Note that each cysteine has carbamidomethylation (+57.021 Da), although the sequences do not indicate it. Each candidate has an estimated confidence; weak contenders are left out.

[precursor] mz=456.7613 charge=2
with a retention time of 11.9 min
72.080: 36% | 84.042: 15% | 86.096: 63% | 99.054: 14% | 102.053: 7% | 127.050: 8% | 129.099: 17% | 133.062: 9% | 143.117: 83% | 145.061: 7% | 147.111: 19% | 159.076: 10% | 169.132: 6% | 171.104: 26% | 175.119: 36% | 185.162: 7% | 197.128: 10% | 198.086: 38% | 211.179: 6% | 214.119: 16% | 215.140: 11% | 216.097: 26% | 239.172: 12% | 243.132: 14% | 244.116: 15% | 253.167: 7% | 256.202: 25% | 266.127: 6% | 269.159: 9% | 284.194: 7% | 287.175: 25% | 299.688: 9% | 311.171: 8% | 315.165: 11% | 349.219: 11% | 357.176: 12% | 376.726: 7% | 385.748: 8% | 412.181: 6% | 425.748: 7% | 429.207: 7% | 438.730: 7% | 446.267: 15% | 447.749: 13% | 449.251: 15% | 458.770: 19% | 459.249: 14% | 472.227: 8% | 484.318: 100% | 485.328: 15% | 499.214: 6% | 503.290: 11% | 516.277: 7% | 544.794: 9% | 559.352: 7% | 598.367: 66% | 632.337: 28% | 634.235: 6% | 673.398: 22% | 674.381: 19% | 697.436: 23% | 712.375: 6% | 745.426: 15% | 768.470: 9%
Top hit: GSAVNPVLR
Reliability: 0.99
PTMs: none
Calculated monoisotopic mass: 911.5189 Da
Error: -11.8 ppm
Intensity explained: 46%
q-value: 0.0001
Protein match: Isocitrate dehydrogenase [NADP] (ICN73_23625, A0A7L9GED1)
Protein's organism: Pseudomonas taiwanensis
Measured neutral mass: 911.508 Da
Order not shown by the fragments: G1-S2, P6-L8
Annotation:
72.080: 36% = imm V | 84.042: 15% = ? | 86.096: 63% = imm L/I | 99.054: 14% = ? | 102.053: 7% = ? | 127.050: 8% = b2-H2O | 129.099: 17% = ? | 133.062: 9% = ? | 143.117: 83% = ? | 145.061: 7% = b2 | 147.111: 19% = ? | 159.076: 10% = int(SA) | 169.132: 6% = int(PV-CO) | 171.104: 26% = ? | 175.119: 36% = y1 | 185.162: 7% = ? | 197.128: 10% = int(PV) | 198.086: 38% = b3-H2O | 211.179: 6% = ? | 214.119: 16% = int(VN) | 215.140: 11% = ? | 216.097: 26% = b3 | 239.172: 12% = ? | 243.132: 14% = ? | 244.116: 15% = ? | 253.167: 7% = ? | 256.202: 25% = ? | 266.127: 6% = ? | 269.159: 9% = ? | 284.194: 7% = ? | 287.175: 25% = ? | 299.688: 9% = y5++ | 311.171: 8% = int(VNP) | 315.165: 11% = b4 | 349.219: 11% = y6++ | 357.176: 12% = ? | 376.726: 7% = ? | 385.748: 8% = ? | 412.181: 6% = b5-NH3 | 425.748: 7% = ? | 429.207: 7% = b5 | 438.730: 7% = ? | 446.267: 15% = ? | 447.749: 13% = ? | 449.251: 15% = ? | 458.770: 19% = ? | 459.249: 14% = ? | 472.227: 8% = ? | 484.318: 100% = y4 | 485.328: 15% = ? | 499.214: 6% = ? | 503.290: 11% = ? | 516.277: 7% = ? | 544.794: 9% = ? | 559.352: 7% = ? | 598.367: 66% = y5 | 632.337: 28% = ? | 634.235: 6% = ? | 673.398: 22% = ? | 674.381: 19% = ? | 697.436: 23% = y6 | 712.375: 6% = ? | 745.426: 15% = ? | 768.470: 9% = y7

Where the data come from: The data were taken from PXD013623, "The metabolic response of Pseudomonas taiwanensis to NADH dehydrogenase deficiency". Species of origin: Pseudomonas taiwanensis. Sample conditions: strain: VLB120; material: cells. Protein cleavage by trypsin. Run on 6550 iFunnel Q-TOF LC/MS.